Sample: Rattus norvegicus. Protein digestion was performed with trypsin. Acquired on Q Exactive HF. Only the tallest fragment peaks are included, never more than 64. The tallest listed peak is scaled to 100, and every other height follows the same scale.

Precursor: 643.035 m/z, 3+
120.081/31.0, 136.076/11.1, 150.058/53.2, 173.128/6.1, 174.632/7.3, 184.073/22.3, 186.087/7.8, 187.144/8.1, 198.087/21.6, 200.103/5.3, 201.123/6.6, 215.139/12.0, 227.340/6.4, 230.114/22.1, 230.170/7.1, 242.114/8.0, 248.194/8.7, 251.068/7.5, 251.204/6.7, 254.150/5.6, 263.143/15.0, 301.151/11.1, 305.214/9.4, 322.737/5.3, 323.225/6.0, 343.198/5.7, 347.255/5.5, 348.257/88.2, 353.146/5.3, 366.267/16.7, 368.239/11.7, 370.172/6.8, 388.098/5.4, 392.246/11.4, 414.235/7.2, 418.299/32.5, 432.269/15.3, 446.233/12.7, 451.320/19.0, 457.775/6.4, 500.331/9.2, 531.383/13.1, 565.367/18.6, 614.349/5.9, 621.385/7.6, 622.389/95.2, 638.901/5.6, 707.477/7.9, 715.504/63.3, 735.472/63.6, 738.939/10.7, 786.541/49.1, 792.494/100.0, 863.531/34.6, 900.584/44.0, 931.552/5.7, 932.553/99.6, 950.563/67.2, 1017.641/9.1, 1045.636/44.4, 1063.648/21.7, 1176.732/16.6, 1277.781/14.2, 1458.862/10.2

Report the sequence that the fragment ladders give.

The precursor at m/z 643.035 with charge 3+ has a neutral mass of 1926.083 Da.

Beginning at a proton (1.007), read the b ions from the N-terminus:
b1 418.299: +417.292 = L/I with the terminal +304.21
b2 565.367: +147.068 = F
b3 622.389: +57.022 = G
b4 735.472: +113.083 = L/I
b5 792.494: +57.022 = G
b6 863.531: +71.037 = A
b7 950.563: +87.032 = S
b8 1063.648: +113.085 = L/I
b9 1176.732: +113.084 = L/I
b10 1277.781: +101.049 = T
Going from the last b ion to the whole peptide (MH+ minus water): 631.30 = a gap of unknown composition

Together the steps give [TMTpro]-LFGLGASLLT[gap 631.30], with each open stretch written as its mass. Any L could be I.

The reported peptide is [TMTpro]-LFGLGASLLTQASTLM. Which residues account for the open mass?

QASTLM weighs 631.300, for the gap of 631.30.
The whole peptide comes to 1926.082 Da, against 1926.083 measured.

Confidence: high, 99%
Identified fragments: immonium F 120.081, y1 150.058, internal SL-CO 173.128, internal LT-CO 187.144, internal QA 200.103, internal SL 201.123, internal LT 215.139, internal TQ 230.114, y2 263.143, internal TQA 301.151, cleaved tag 305.214, internal LTQ 343.198, internal LTQA 414.235, b1 418.299, b2 565.367, b3 622.389, a4 707.477, b4 735.472, b5 792.494, b6 863.531, b7-H2O 932.553, b7 950.563, b8-H2O 1045.636, b8 1063.648, b9 1176.732, b10 1277.781, b12-H2O 1458.862